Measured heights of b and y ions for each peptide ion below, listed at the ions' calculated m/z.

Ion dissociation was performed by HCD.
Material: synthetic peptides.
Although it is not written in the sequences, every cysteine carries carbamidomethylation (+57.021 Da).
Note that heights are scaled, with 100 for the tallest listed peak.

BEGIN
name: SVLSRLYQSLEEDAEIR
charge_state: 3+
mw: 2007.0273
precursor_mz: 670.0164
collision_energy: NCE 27
mz=175.119 | ab=8 | ion=y1;
mz=187.108 | ab=34 | ion=b2;
mz=244.645 | ab=1 | ion=y4²⁺;
mz=288.203 | ab=15 | ion=y2;
mz=300.192 | ab=5 | ion=b3;
mz=366.680 | ab=1 | ion=y6²⁺;
mz=387.224 | ab=1 | ion=b4;
mz=410.240 | ab=1 | ion=b7²⁺;
mz=417.246 | ab=10 | ion=y3;
mz=431.201 | ab=3 | ion=y7²⁺;
mz=474.269 | ab=9 | ion=b8²⁺;
mz=487.743 | ab=5 | ion=y8²⁺;
mz=488.283 | ab=20 | ion=y4;
mz=517.785 | ab=21 | ion=b9²⁺;
mz=531.259 | ab=2 | ion=y9²⁺;
mz=543.325 | ab=5 | ion=b5;
mz=574.327 | ab=4 | ion=b10²⁺;
mz=595.288 | ab=2 | ion=y10²⁺;
mz=603.310 | ab=31 | ion=y5;
mz=638.848 | ab=5 | ion=b11²⁺;
mz=656.409 | ab=11 | ion=b6;
mz=676.820 | ab=2 | ion=y11²⁺;
mz=703.370 | ab=1 | ion=b12²⁺;
mz=732.352 | ab=56 | ion=y6;
mz=733.362 | ab=18 | ion=y12²⁺;
mz=760.883 | ab=1 | ion=b13²⁺;
mz=796.402 | ab=1 | ion=b14²⁺;
mz=811.413 | ab=3 | ion=y13²⁺;
mz=819.472 | ab=18 | ion=b7;
mz=854.929 | ab=23 | ion=y14²⁺;
mz=861.395 | ab=92 | ion=y7;
mz=911.471 | ab=100 | ion=y15²⁺;
mz=917.465 | ab=1 | ion=b16²⁺;
mz=947.531 | ab=18 | ion=b8;
mz=974.479 | ab=12 | ion=y8;
mz=1034.563 | ab=25 | ion=b9;
mz=1061.511 | ab=20 | ion=y9;
mz=1147.647 | ab=10 | ion=b10;
mz=1189.570 | ab=3 | ion=y10;
mz=1276.690 | ab=4 | ion=b11
END

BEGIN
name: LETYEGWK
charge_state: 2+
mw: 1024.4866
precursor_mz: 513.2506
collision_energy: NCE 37
mz=147.113 | ab=44 | ion=y1;
mz=243.134 | ab=59 | ion=b2;
mz=333.192 | ab=44 | ion=y2;
mz=341.663 | ab=1 | ion=y5²⁺;
mz=344.182 | ab=4 | ion=b3;
mz=390.214 | ab=100 | ion=y3;
mz=519.256 | ab=53 | ion=y4;
mz=636.288 | ab=1 | ion=b5;
mz=682.320 | ab=33 | ion=y5;
mz=783.367 | ab=77 | ion=y6;
mz=912.410 | ab=27 | ion=y7
END

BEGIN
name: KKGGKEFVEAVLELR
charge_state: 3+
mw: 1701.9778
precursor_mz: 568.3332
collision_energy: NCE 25
mz=129.102 | ab=62 | ion=b2²⁺;
mz=175.119 | ab=7 | ion=y1;
mz=257.197 | ab=11 | ion=b2;
mz=265.668 | ab=2 | ion=y4²⁺;
mz=288.203 | ab=54 | ion=y2;
mz=314.692 | ab=2 | ion=b6²⁺;
mz=315.203 | ab=4 | ion=y5²⁺;
mz=388.227 | ab=11 | ion=b7²⁺;
mz=415.243 | ab=6 | ion=y7²⁺;
mz=417.246 | ab=30 | ion=y3;
mz=437.761 | ab=67 | ion=b8²⁺;
mz=464.777 | ab=2 | ion=y8²⁺;
mz=499.335 | ab=3 | ion=b5;
mz=502.282 | ab=59 | ion=b9²⁺;
mz=530.330 | ab=64 | ion=y4;
mz=537.801 | ab=73 | ion=b10²⁺;
mz=538.311 | ab=32 | ion=y9²⁺;
mz=587.335 | ab=82 | ion=b11²⁺;
mz=628.378 | ab=3 | ion=b6;
mz=629.398 | ab=42 | ion=y5;
mz=643.877 | ab=25 | ion=b12²⁺;
mz=695.390 | ab=2 | ion=y12²⁺;
mz=700.435 | ab=45 | ion=y6;
mz=708.398 | ab=48 | ion=b13²⁺;
mz=723.901 | ab=53 | ion=y13²⁺;
mz=764.940 | ab=5 | ion=b14²⁺;
mz=775.446 | ab=5 | ion=b7;
mz=787.949 | ab=100 | ion=y14²⁺;
mz=829.478 | ab=43 | ion=y7;
mz=874.515 | ab=6 | ion=b8;
mz=928.546 | ab=7 | ion=y8;
mz=1003.557 | ab=3 | ion=b9;
mz=1075.615 | ab=2 | ion=y9
END

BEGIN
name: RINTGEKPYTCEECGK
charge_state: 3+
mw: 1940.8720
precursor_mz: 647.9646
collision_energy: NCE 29
mz=147.113 | ab=8 | ion=y1;
mz=204.134 | ab=14 | ion=y2;
mz=270.192 | ab=3 | ion=b2;
mz=364.165 | ab=22 | ion=y3;
mz=384.235 | ab=4 | ion=b3;
mz=400.225 | ab=2 | ion=b7²⁺;
mz=448.751 | ab=19 | ion=b8²⁺;
mz=485.283 | ab=4 | ion=b4;
mz=493.208 | ab=12 | ion=y4;
mz=530.283 | ab=15 | ion=b9²⁺;
mz=542.305 | ab=15 | ion=b5;
mz=572.226 | ab=100 | ion=y9²⁺;
mz=580.807 | ab=6 | ion=b10²⁺;
mz=622.250 | ab=10 | ion=y5;
mz=636.273 | ab=17 | ion=y10²⁺;
mz=660.822 | ab=4 | ion=b11²⁺;
mz=671.347 | ab=92 | ion=b6;
mz=725.343 | ab=9 | ion=b12²⁺;
mz=782.281 | ab=23 | ion=y6;
mz=789.865 | ab=15 | ion=b13²⁺;
mz=799.442 | ab=91 | ion=b7;
mz=869.880 | ab=8 | ion=b14²⁺;
mz=883.328 | ab=50 | ion=y7;
mz=898.391 | ab=6 | ion=b15²⁺;
mz=1046.392 | ab=26 | ion=y8;
mz=1143.445 | ab=65 | ion=y9
END

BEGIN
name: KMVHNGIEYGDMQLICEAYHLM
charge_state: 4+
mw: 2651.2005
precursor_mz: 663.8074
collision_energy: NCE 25
mz=150.058 | ab=19 | ion=y1;
mz=263.142 | ab=8 | ion=y2;
mz=400.201 | ab=10 | ion=y3;
mz=455.234 | ab=4 | ion=b8²⁺;
mz=459.209 | ab=5 | ion=b12³⁺;
mz=462.191 | ab=18 | ion=y7²⁺;
mz=501.895 | ab=5 | ion=b13³⁺;
mz=518.733 | ab=9 | ion=y8²⁺;
mz=536.766 | ab=3 | ion=b9²⁺;
mz=539.590 | ab=5 | ion=b14³⁺;
mz=563.265 | ab=11 | ion=y4;
mz=565.277 | ab=5 | ion=b10²⁺;
mz=622.790 | ab=47 | ion=b11²⁺;
mz=634.302 | ab=14 | ion=y5;
mz=688.310 | ab=18 | ion=b12²⁺;
mz=697.322 | ab=10 | ion=b18³⁺;
mz=752.340 | ab=100 | ion=b13²⁺;
mz=763.344 | ab=19 | ion=y6;
mz=780.419 | ab=6 | ion=b7;
mz=808.882 | ab=65 | ion=b14²⁺;
mz=865.424 | ab=14 | ion=b15²⁺;
mz=923.375 | ab=54 | ion=y7;
mz=1036.459 | ab=12 | ion=y8;
mz=1149.543 | ab=6 | ion=y9
END

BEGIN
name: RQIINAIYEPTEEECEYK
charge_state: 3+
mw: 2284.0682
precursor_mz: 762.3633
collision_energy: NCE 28
mz=147.113 | ab=5 | ion=y1;
mz=256.171 | ab=2 | ion=b4²⁺;
mz=310.176 | ab=8 | ion=y2;
mz=313.193 | ab=7 | ion=b5²⁺;
mz=348.711 | ab=26 | ion=b6²⁺;
mz=398.251 | ab=3 | ion=b3;
mz=405.253 | ab=9 | ion=b7²⁺;
mz=439.219 | ab=1 | ion=y3;
mz=486.785 | ab=4 | ion=b8²⁺;
mz=511.335 | ab=6 | ion=b4;
mz=592.742 | ab=66 | ion=y9²⁺;
mz=599.249 | ab=12 | ion=y4;
mz=625.378 | ab=21 | ion=b5;
mz=657.264 | ab=1 | ion=y10²⁺;
mz=696.415 | ab=78 | ion=b6;
mz=728.292 | ab=11 | ion=y5;
mz=809.499 | ab=100 | ion=b7;
mz=857.335 | ab=17 | ion=y6;
mz=972.562 | ab=28 | ion=b8;
mz=986.377 | ab=16 | ion=y7;
mz=1087.425 | ab=17 | ion=y8;
mz=1101.605 | ab=53 | ion=b9;
mz=1184.478 | ab=96 | ion=y9;
mz=1313.520 | ab=14 | ion=y10;
mz=1476.583 | ab=18 | ion=y11
END

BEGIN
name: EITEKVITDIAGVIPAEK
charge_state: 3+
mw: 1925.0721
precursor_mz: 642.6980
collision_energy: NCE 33
mz=147.113 | ab=6 | ion=y1;
mz=243.134 | ab=9 | ion=b2;
mz=276.155 | ab=6 | ion=y2;
mz=344.182 | ab=1 | ion=b3;
mz=347.193 | ab=4 | ion=y3;
mz=357.213 | ab=1 | ion=y7²⁺;
mz=444.245 | ab=100 | ion=y4;
mz=473.224 | ab=1 | ion=b4;
mz=515.277 | ab=3 | ion=b9²⁺;
mz=557.329 | ab=25 | ion=y5;
mz=601.319 | ab=3 | ion=b5;
mz=656.398 | ab=7 | ion=y6;
mz=700.388 | ab=9 | ion=b6;
mz=713.419 | ab=49 | ion=y7;
mz=784.456 | ab=33 | ion=y8;
mz=813.472 | ab=5 | ion=b7;
mz=842.480 | ab=1 | ion=y16²⁺;
mz=897.540 | ab=3 | ion=y9;
mz=914.519 | ab=2 | ion=b8;
mz=1029.546 | ab=23 | ion=b9;
mz=1113.615 | ab=2 | ion=y11;
mz=1142.630 | ab=2 | ion=b10;
mz=1226.699 | ab=1 | ion=y12
END

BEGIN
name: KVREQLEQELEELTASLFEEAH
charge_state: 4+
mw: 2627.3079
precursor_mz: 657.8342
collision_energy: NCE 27
mz=156.077 | ab=95 | ion=y1;
mz=227.114 | ab=10 | ion=y2;
mz=373.179 | ab=13 | ion=y6²⁺;
mz=485.199 | ab=23 | ion=y4;
mz=575.972 | ab=28 | ion=b14³⁺;
mz=627.346 | ab=13 | ion=b10²⁺;
mz=632.267 | ab=100 | ion=y5;
mz=691.867 | ab=20 | ion=b11²⁺;
mz=745.352 | ab=35 | ion=y6;
mz=756.389 | ab=58 | ion=b12²⁺;
mz=812.931 | ab=47 | ion=b13²⁺;
mz=832.384 | ab=58 | ion=y7;
mz=863.455 | ab=21 | ion=b14²⁺;
mz=903.421 | ab=24 | ion=y8;
mz=942.489 | ab=22 | ion=b16²⁺
END